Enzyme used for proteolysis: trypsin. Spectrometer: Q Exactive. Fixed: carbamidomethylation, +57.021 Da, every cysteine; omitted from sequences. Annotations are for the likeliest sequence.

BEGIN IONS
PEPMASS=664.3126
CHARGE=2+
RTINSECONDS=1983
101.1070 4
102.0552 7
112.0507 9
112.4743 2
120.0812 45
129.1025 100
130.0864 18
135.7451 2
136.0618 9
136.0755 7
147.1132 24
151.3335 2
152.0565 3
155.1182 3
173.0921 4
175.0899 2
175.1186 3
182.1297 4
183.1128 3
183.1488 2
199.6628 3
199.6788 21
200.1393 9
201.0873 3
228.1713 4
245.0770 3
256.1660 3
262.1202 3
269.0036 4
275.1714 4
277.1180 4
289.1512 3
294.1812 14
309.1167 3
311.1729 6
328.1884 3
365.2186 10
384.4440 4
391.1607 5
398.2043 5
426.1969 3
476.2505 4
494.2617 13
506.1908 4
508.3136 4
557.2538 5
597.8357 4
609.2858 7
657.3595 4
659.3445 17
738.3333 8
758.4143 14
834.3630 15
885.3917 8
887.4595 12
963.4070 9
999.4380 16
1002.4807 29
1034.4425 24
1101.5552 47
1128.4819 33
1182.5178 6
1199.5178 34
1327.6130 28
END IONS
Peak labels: y1+ = 147.11, y2+ = 294.18, y3+ = 365.22, y4+ = 494.26, y5+ = 609.29, y6+ = 738.33, y7+ = 885.39, y8+ = 999.44, y9+ = 1128.48, y10+ = 1199.52, b2+ = 200.14, b7+ = 834.36, b8+ = 963.41, b9+ = 1034.44, y1-H2O+ = 129.10, y1-NH3+ = 130.09, y4-H2O+ = 476.25, b2-H2O+ = 182.13, b2-NH3+ = 183.11, b3-H2O+ = 311.17, b4-NH3+ = 426.20, a1+ = 101.11, precursor+ = 1327.61, internal-AE-CO = 173.09, internal-AE = 201.09, internal-ED = 245.08, internal-NF = 262.12, internal-FE = 277.12, internal-ENF = 391.16, internal-NFED = 506.19, E immonium = 102.06, F immonium = 120.08
Best candidate: KAENFEDEAFK - confident
Error: +1.1 ppm; Share of listed intensity explained: 66%; Backbone bonds with an ion: 10 of 10; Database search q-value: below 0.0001; Protein match: Uncharacterized protein (FUT82_04485, A0A0B7GW31); Residues: 226-236; Neutral mass: 1326.611 Da; Residues whose order the peaks leave open: none
Probable second peptide in the scan: VKVDEVGGEALGR, 2+, precursor 664.86. Ions: y1+ = 175.12, b2+ = 228.17, y7+ = 659.34, y8+ = 758.41, y9+ = 887.46, y10+ = 1002.48, y11+ = 1101.56